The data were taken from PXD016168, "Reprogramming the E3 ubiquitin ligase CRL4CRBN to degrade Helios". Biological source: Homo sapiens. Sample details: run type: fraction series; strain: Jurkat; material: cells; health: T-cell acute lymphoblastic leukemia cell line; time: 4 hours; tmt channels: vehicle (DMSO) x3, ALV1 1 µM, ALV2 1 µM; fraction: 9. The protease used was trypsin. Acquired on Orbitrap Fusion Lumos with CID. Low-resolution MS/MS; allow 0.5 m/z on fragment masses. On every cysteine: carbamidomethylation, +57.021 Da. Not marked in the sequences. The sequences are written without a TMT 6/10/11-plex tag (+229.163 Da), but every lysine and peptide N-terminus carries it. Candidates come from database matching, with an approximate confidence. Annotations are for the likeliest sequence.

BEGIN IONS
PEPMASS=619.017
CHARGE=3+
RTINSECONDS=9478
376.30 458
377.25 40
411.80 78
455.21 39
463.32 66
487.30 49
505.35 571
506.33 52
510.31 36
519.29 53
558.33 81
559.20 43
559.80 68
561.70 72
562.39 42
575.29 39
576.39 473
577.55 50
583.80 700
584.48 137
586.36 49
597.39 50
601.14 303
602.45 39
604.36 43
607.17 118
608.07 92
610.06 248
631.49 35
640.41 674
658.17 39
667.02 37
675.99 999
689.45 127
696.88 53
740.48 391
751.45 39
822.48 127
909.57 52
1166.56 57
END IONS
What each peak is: 376.30 -> y1 | 455.21 -> b6++ | 487.30 -> y2-H2O | 505.35 -> y2 | 506.33 -> y2 iso1 | 510.31 -> b7-H2O++ | 519.29 -> b7++ | 558.33 -> y3-H2O | 576.39 -> y3 | 577.55 -> y3 iso1 | 583.80 -> b8++ | 586.36 -> b3-H2O | 604.36 -> b3 | 631.49 -> b9-H2O++ | 640.41 -> b9++ | 667.02 -> b10-H2O++ | 675.99 -> b10++ | 689.45 -> y4 | 751.45 -> b4 | 822.48 -> b5 | 909.57 -> b6 | 1166.56 -> b8
ID: FVQFASQEIAEK, 0.70 / FVQFASQELAEK, 0.30
The sequence fits with Ile and with Leu.
Neutral mass: 1854.029 Da